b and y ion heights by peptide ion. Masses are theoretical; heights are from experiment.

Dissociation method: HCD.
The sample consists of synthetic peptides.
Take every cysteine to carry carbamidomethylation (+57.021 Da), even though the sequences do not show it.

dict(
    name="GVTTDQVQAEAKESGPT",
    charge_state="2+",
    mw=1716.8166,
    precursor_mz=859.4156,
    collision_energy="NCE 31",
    productMz=[157.10, 217.12, 258.14, 274.14, 359.19, 361.17, 474.22, 490.21, 602.28, 618.31, 689.35, 701.35, 799.89, 818.39, 829.41, 889.43, 900.44, 1017.48, 1029.48, 1100.52, 1116.55, 1228.62, 1244.61, 1357.66, 1359.64, 1444.69, 1460.69, 1501.71],
    ab=[25, 100, 31, 28, 5, 14, 20, 12, 26, 57, 77, 32, 6, 56, 8, 98, 16, 90, 8, 8, 55, 5, 16, 13, 28, 8, 8, 6],
    label=["b(2)", "y(2)", "b(3)", "y(3)", "b(4)", "y(4)", "b(5)", "y(5)", "b(6)", "y(6)", "y(7)", "b(7)", "b(16)^2", "y(8)", "b(8)", "y(9)", "b(9)", "y(10)", "b(10)", "b(11)", "y(11)", "b(12)", "y(12)", "b(13)", "y(13)", "b(14)", "y(14)", "b(15)"]
)

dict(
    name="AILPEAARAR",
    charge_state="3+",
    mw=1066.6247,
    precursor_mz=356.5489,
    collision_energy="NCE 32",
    productMz=[175.12, 185.13, 272.67, 337.19, 385.72, 402.26, 442.26, 473.29, 544.33, 673.37, 770.43],
    ab=[27, 16, 21, 11, 100, 4, 29, 3, 12, 11, 4],
    label=["y(1)", "b(2)", "y(5)^2", "y(6)^2", "y(7)^2", "y(3)", "y(8)^2", "y(4)", "y(5)", "y(6)", "y(7)"]
)

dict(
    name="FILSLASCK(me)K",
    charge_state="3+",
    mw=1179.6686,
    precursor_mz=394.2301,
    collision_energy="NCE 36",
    productMz=[147.11, 261.16, 289.22, 304.17, 360.71, 404.22, 449.25, 460.77, 536.29, 607.32, 720.41, 807.44, 920.52],
    ab=[4, 18, 38, 10, 12, 15, 24, 3, 74, 100, 37, 70, 4],
    label=["y(1)", "b(2)", "y(2)", "y(5)^2", "y(6)^2", "y(7)^2", "y(3)", "y(8)^2", "y(4)", "y(5)", "y(6)", "y(7)", "y(8)"]
)

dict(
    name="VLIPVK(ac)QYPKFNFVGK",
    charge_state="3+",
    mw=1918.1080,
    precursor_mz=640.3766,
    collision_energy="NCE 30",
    productMz=[147.11, 204.13, 213.16, 303.20, 326.24, 450.27, 564.31, 699.38, 711.38, 748.92, 797.44, 839.48, 853.99, 936.53, 1099.59, 1227.65, 1397.76],
    ab=[2, 11, 71, 4, 5, 2, 2, 14, 3, 9, 100, 1, 18, 12, 5, 3, 2],
    label=["y(1)", "y(2)", "b(2)", "y(3)", "b(3)", "y(4)", "y(5)", "y(11)^2", "y(6)", "y(12)^2", "y(13)^2", "y(7)", "y(14)^2", "y(8)", "y(9)", "y(10)", "y(11)"]
)

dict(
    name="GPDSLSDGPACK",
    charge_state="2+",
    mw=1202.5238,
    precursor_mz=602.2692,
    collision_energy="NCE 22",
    productMz=[147.11, 155.08, 270.11, 307.14, 357.14, 378.18, 470.22, 475.23, 532.25, 557.26, 573.76, 647.28, 672.28, 729.30, 734.31, 847.40, 897.39, 934.43, 1049.46, 1057.43],
    ab=[8, 9, 23, 12, 15, 1, 31, 11, 29, 6, 14, 23, 13, 3, 100, 23, 4, 22, 20, 7],
    label=["y(1)", "b(2)", "b(3)", "y(2)", "b(4)", "y(3)", "b(5)", "y(4)", "y(5)", "b(6)", "y(11)^2", "y(6)", "b(7)", "b(8)", "y(7)", "y(8)", "b(10)", "y(9)", "y(10)", "b(11)"]
)

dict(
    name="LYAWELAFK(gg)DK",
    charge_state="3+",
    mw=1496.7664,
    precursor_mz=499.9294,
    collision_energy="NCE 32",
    productMz=[147.11, 262.14, 277.15, 326.18, 348.19, 504.28, 534.27, 651.35, 663.31, 722.38, 776.40, 835.47, 964.51, 1150.59],
    ab=[17, 25, 28, 10, 16, 60, 6, 100, 25, 94, 9, 40, 40, 8],
    label=["y(1)", "y(2)", "b(2)", "y(4)^2", "b(3)", "y(3)", "b(4)", "y(4)", "b(5)", "y(5)", "b(6)", "y(6)", "y(7)", "y(8)"]
)

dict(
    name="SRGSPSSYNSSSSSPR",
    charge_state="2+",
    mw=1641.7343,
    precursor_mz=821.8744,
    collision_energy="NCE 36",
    productMz=[175.12, 244.14, 272.17, 388.19, 628.28, 659.31, 707.33, 821.37, 822.37, 936.42, 984.44, 1071.47, 1158.50, 1197.51, 1255.55, 1371.58, 1399.61],
    ab=[1, 1, 2, 2, 3, 2, 1, 12, 100, 1, 2, 2, 1, 1, 4, 2, 4],
    label=["y(1)", "b(2)", "y(2)", "b(4)", "y(12)^2", "b(7)", "y(7)", "y(8)", "b(8)", "b(9)", "y(9)", "y(10)", "y(11)", "b(12)", "y(12)", "b(14)", "y(14)"]
)

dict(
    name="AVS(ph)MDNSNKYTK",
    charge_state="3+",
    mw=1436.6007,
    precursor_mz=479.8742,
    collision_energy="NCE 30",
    productMz=[147.11, 171.11, 248.16, 338.11, 370.70, 411.22, 427.72, 485.24, 539.32, 550.76, 634.25, 653.36, 740.39, 854.44, 969.46],
    ab=[96, 93, 66, 15, 16, 60, 51, 100, 20, 69, 58, 24, 51, 85, 68],
    label=["y(1)", "b(2)", "y(2)", "b(3)", "y(6)^2", "y(3)", "y(7)^2", "y(8)^2", "y(4)", "y(9)^2", "y(10)^2", "y(5)", "y(6)", "y(7)", "y(8)"]
)